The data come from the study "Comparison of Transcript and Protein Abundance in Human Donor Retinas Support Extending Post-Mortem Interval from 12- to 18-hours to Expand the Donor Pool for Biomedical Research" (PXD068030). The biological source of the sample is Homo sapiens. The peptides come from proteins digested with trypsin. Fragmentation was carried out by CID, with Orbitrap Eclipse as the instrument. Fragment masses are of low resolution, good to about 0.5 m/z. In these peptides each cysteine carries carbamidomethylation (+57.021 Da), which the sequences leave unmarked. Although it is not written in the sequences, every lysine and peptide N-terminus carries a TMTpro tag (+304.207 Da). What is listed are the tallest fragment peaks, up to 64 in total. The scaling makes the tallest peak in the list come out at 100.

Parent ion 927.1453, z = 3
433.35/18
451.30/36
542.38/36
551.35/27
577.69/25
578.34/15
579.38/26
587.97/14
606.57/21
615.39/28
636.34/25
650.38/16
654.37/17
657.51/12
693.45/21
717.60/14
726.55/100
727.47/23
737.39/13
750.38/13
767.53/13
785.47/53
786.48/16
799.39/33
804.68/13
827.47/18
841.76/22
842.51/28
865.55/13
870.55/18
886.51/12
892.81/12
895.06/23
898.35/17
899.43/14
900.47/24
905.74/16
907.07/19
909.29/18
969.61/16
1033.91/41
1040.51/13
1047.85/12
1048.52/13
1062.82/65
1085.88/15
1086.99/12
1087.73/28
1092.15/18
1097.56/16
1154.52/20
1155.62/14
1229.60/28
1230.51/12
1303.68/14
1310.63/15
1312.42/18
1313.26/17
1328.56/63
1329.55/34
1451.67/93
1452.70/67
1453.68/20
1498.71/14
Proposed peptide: MAEYTNSAGVPSLNAALMHTLQR
Conf.: 0.99
Formula: C113[13C]7H196N32[15N]2O37S2
Calculated mass: 2778.4118 Da
Error: +0.8 ppm
Cleavages seen: 10 of 22
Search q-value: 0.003
Protein's organism: Homo sapiens
Precursor neutral mass: 2778.414 Da
Peaks accounted for:
654.37: y(5)
785.47: y(6) +M
898.35: y(7) +L
969.61: y(8) +A
1040.51: y(9) +A
1451.67: y(13)
726.55: y(13)++
636.34: b(3) +MAE
799.39: b(4) +Y
900.47: b(5) +T
1229.60: b(9)
1328.56: b(10) +V
870.55: b(14)++
1310.63: b(10)-H2O
804.68: y(15)++ or b(13)-H2O++
1154.52: y(10) or b(8)-H2O
786.48: y(6) isotope
1230.51: b(9) isotope
1329.55: b(10) isotope
1452.70: y(13) isotope